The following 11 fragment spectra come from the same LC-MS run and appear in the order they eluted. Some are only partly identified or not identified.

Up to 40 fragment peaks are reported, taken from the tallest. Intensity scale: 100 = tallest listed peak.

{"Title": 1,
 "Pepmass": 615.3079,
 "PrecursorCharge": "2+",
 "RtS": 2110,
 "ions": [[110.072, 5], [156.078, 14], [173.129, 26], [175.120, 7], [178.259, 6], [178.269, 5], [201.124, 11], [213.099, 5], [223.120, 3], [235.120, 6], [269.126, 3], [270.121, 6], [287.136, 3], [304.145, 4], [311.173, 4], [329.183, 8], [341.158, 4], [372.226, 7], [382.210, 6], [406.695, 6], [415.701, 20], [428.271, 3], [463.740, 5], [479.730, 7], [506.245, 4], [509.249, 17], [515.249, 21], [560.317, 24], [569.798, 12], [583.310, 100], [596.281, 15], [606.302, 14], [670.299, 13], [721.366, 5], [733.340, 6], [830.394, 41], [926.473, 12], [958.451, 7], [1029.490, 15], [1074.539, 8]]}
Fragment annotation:
- 156.078: y1
- 213.099: y2
- 270.121: y3
- 341.158: y4
- 509.249: y6
- 596.281: y7
- 733.340: y8
- 830.394: y9
- 415.701: y9 2+
- 958.451: y11
- 479.730: y11 2+
- 1029.490: y12
- 515.249: y12 2+
- 201.124: b2
- 329.183: b4
- 721.366: b8
- 1074.539: b13
- 406.695: y9-H2O 2+
- 506.245: y12-H2O 2+
- 311.173: b4-H2O
- 382.210: b5-H2O
- 173.129: a2
- 606.302: precursor-H2O 2+
- 235.120: int(PH)
- 110.072: Imm-H
Peptide: SIAGAPHSPAAGGH (confident)
Source protein: Hypothetical conserved protein (RHE_PF00298, Q2JYZ8)
Observed mass: 1228.601 Da

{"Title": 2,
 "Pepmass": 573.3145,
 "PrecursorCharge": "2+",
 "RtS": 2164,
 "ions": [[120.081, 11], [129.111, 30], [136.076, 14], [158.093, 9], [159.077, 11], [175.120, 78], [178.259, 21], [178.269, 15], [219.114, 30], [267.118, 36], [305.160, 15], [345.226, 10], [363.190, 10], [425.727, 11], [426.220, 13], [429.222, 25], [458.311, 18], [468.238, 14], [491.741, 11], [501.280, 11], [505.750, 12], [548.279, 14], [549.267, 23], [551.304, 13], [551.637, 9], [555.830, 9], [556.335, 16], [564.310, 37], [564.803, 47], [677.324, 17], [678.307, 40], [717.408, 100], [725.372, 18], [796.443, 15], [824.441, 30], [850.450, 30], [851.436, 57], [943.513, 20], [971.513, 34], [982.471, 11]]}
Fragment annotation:
- 175.120: y1
- 717.408: y6
- 159.077: b2
- 429.222: b4
- 725.372: b7
- 363.190: b7 2+
- 824.441: b8
- 971.513: b9
- 158.093: y1-NH3
- 305.160: y2-NH3
- 796.443: a8
- 943.513: a9
- 564.310: precursor-H2O 2+
- 564.803: precursor-NH3 2+
- 120.081: Imm-F
Peptide: ASNRPAQVFR (confident)
Source protein: Probable DNA hydrolase protein, MutT/nudix protein family (RHE_PF00027, Q2JZR5)
Observed mass: 1144.614 Da

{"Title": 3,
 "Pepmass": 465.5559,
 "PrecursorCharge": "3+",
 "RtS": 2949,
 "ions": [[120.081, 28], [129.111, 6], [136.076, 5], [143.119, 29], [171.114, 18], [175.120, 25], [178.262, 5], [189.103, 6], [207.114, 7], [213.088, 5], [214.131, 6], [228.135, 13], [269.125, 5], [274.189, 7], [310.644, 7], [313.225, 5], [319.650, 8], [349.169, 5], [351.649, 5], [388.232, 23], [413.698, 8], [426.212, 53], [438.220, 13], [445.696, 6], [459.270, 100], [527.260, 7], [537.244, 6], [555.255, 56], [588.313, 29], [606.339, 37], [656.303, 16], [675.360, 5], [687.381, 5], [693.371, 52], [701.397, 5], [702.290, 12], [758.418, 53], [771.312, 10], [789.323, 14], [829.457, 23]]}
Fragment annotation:
- 175.120: y1
- 274.189: y2
- 388.232: y3
- 459.270: y4
- 606.339: y5
- 693.371: y6
- 214.131: b2
- 426.212: b4
- 555.255: b5
- 702.290: b6
- 351.649: b6 2+
- 789.323: b7
- 675.360: y6-H2O
- 537.244: b5-H2O
- 269.125: b5-H2O 2+
- 771.312: b7-H2O
- 527.260: a5
- 213.088: int(PD)
- 120.081: Imm-F
Peptide: RGPDEM(ox)SFANVR (confident)
Observed mass: 1393.646 Da
Apparently also in the isolation window: VAGLEGQVR (2+, m/z 464.77): b2 171.114, b3 228.135, y5 588.313, y6 701.397, y7 758.418, y8 829.457

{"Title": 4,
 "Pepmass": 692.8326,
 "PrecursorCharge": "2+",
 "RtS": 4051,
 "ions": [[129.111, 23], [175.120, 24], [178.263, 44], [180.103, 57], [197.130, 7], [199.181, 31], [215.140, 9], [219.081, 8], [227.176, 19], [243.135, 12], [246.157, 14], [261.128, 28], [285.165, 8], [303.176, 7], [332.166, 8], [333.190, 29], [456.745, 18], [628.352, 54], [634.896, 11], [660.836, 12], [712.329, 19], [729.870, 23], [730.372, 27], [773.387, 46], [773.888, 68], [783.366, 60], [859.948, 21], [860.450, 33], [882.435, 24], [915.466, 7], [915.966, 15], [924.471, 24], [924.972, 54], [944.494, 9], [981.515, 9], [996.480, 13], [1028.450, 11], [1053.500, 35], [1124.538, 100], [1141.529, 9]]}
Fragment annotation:
- 175.120: y1
- 333.190: y3
- 712.329: y6
- 783.366: y7
- 882.435: y8
- 996.480: y9
- 1053.500: y10
- 1124.538: y11
- 261.128: b2
- 332.166: b3
- 197.130: b2-CH4SO
- 660.836: precursor-CH4SO 2+
Peptide: IM(ox)AGNVATYDGTR (confident)
Source protein: Inosine-5'-monophosphate dehydrogenase (guaB, Q2KC31)
Observed mass: 1383.651 Da

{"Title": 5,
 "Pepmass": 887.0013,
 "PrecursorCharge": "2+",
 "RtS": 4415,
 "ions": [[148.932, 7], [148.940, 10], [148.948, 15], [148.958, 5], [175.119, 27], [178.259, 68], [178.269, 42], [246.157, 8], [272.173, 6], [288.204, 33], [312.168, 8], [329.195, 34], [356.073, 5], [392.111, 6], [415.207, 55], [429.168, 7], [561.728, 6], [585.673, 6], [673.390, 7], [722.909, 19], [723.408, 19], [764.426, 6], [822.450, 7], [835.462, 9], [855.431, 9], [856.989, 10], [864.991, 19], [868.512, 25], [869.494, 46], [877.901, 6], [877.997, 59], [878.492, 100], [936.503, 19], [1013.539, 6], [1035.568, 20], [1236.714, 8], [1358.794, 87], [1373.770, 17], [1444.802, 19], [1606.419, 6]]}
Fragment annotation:
- 175.119: y1
- 329.195: y3
- 764.426: y8
- 835.462: y9
- 936.503: y10
- 1035.568: y11
- 1358.794: y14
- 415.207: b4
- 1236.714: b13
- 1373.770: b14
- 1444.802: b15
- 722.909: b15 2+
- 312.168: y3-NH3
- 877.997: precursor-H2O 2+
- 878.492: precursor-NH3 2+
- 723.408: b15 2+ M+1
Peptide: GSNRPLLVTAGLGHAPGR (confident)
Source protein: Nucleoside-diphosphate-sugar epimerase dehydratase protein (RHE_CH02628, Q2K6Y6)
Observed mass: 1771.988 Da

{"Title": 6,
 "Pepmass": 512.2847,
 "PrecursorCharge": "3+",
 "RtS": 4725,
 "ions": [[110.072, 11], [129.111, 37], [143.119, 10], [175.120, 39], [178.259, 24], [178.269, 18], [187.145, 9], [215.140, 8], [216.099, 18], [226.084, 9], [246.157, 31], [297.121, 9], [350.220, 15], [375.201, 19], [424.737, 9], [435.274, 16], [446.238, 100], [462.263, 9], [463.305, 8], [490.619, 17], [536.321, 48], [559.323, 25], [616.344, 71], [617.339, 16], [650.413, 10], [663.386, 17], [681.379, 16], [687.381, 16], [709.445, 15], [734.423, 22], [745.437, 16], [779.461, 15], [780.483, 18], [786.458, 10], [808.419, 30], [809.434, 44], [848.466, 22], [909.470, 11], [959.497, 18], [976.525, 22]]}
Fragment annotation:
- 175.120: y1
- 246.157: y2
- 375.201: y3
- 446.238: y4
- 559.323: y5
- 616.344: y6
- 687.381: y7
- 350.220: b3
- 463.305: b4
- 663.386: b6
- 734.423: b7
- 848.466: b8
- 424.737: b8 2+
- 976.525: b10
- 959.497: b10-NH3
- 110.072: Imm-H
Peptide: LVHLAEANAGLAEAR (confident)
Source protein: Probable oxidoreductase protein (RHE_CH01346, Q2KAI6)
Observed mass: 1533.832 Da

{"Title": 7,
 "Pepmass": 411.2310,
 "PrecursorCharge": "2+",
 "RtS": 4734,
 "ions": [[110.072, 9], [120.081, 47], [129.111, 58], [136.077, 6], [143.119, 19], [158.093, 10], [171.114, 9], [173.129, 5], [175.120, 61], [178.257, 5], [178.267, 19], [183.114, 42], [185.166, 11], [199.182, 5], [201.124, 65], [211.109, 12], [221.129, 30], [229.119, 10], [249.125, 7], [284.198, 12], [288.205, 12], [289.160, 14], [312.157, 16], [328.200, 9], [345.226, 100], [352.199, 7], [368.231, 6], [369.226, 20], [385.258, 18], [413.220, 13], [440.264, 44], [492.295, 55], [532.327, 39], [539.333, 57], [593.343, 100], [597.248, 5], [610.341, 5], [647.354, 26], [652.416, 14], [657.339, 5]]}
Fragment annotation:
- 175.120: y1
- 288.205: y2
- 345.226: y3
- 492.295: y4
- 593.343: y5
- 229.119: b2
- 158.093: y1-NH3
- 328.200: y3-NH3
- 211.109: b2-H2O
- 312.157: b3-H2O
- 201.124: a2
- 221.129: int(TF-CO)
- 249.125: int(TF)
- 120.081: Imm-F
Peptide: EVTFGIR (confident)
Source protein: Alkanesulfonate monooxygenase (ssuD, Q2K7H6)
Observed mass: 820.447 Da
Apparently also in the isolation window: GLIVAPPR (2+, m/z 411.77): b2 171.114, b3 284.198, y3 369.226, y4 440.264, y5 539.333, y6 652.416

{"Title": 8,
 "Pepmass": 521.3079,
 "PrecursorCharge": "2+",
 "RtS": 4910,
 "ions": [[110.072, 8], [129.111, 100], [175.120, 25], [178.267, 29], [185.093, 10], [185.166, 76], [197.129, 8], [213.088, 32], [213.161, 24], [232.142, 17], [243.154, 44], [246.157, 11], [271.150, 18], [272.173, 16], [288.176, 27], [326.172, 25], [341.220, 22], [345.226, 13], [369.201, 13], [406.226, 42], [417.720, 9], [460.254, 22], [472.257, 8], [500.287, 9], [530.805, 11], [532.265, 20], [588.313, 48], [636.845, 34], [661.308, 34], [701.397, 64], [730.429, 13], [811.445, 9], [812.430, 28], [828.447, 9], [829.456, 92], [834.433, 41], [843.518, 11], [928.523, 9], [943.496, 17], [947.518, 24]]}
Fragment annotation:
- 175.120: y1
- 246.157: y2
- 345.226: y3
- 460.254: y4
- 588.313: y5
- 701.397: y6
- 829.456: y7
- 928.523: y8
- 213.161: b2
- 341.220: b3
- 811.445: y7-H2O
- 812.430: y7-NH3
- 406.226: y7-H2O 2+
- 185.166: a2
Peptide: LVQLQDVAR (confident)
Source protein: Efflux pump membrane transporter (mexF2, Q2K4W2)
Observed mass: 1040.601 Da

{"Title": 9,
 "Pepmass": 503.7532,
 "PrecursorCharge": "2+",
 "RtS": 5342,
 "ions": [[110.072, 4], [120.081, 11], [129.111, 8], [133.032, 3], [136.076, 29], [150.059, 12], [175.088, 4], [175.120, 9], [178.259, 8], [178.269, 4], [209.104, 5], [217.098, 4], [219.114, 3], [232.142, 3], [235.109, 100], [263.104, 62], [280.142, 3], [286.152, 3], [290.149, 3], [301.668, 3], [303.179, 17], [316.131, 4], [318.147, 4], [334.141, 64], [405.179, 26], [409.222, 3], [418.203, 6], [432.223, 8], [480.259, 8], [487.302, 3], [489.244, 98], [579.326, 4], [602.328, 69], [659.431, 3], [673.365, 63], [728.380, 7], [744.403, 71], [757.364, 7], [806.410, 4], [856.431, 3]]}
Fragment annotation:
- 175.120: y1
- 232.142: y2
- 303.179: y3
- 432.223: y4
- 489.244: y5
- 602.328: y6
- 301.668: y6 2+
- 673.365: y7
- 744.403: y8
- 263.104: b2
- 334.141: b3
- 405.179: b4
- 286.152: y3-NH3
- 316.131: b3-H2O
- 235.109: a2
- 219.114: int(FA)
- 290.149: int(FAA)
- 120.081: Imm-F
Peptide: DFAALGEAGR (confident)
Source protein: Methionine--tRNA ligase (metS, Q2K896)
Observed mass: 1005.492 Da

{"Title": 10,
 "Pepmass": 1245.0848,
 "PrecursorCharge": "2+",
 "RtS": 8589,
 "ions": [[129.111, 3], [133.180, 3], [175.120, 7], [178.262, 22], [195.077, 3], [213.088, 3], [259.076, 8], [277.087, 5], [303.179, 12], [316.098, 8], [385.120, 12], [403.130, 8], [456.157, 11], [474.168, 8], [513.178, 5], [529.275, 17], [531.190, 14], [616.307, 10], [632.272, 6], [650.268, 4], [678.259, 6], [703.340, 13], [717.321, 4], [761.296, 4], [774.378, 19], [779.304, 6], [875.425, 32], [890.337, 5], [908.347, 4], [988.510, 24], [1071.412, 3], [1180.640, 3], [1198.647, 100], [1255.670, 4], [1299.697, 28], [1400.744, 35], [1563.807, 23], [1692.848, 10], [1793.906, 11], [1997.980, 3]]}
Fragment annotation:
- 175.120: y1
- 303.179: y3
- 529.275: y5
- 616.307: y6
- 703.340: y7
- 774.378: y8
- 875.425: y9
- 988.510: y10
- 1198.647: y12
- 1299.697: y13
- 1400.744: y14
- 1563.807: y15
- 1692.848: y16
- 1793.906: y17
- 1997.980: y19
- 277.087: b2
- 1180.640: y12-H2O
- 213.088: b2-CH4SO
- 259.076: b2-H2O
- 316.098: b3-H2O
- 403.130: b4-H2O
- 474.168: b5-H2O
- 531.190: b6-H2O
- 632.272: b7-CH4SO
- 678.259: b7-H2O
- 779.304: b8-H2O
- 908.347: b9-H2O
- 1071.412: b10-H2O
Peptide: EM(ox)GSAGFTEYTTPILTASSPEGAR (confident)
Source protein: Aspartate--tRNA(Asp/Asn) ligase (aspS, Q2KA36)
Observed mass: 2488.155 Da

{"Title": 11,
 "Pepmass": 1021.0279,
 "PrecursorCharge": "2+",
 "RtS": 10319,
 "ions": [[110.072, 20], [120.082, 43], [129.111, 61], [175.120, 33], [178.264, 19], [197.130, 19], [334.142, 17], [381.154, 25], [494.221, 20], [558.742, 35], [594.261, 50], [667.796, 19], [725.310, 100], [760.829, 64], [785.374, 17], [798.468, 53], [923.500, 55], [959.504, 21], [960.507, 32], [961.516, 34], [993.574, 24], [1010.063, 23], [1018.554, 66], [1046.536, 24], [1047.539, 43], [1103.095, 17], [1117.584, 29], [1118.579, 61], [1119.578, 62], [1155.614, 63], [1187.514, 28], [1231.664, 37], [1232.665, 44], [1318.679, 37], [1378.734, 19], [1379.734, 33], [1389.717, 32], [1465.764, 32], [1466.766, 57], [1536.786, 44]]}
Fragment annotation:
- 175.120: y1
- 959.504: y9
- 1046.536: y10
- 1117.584: y11
- 120.082: Imm-F
Peptide: SFQTLSFIASPTMEALAAR (possible)
Observed mass: 2040.041 Da

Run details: The sample is from Rhizobium etli CFN 42. The digest was prepared with trypsin. Instrument = LTQ; fragmentation = HCD.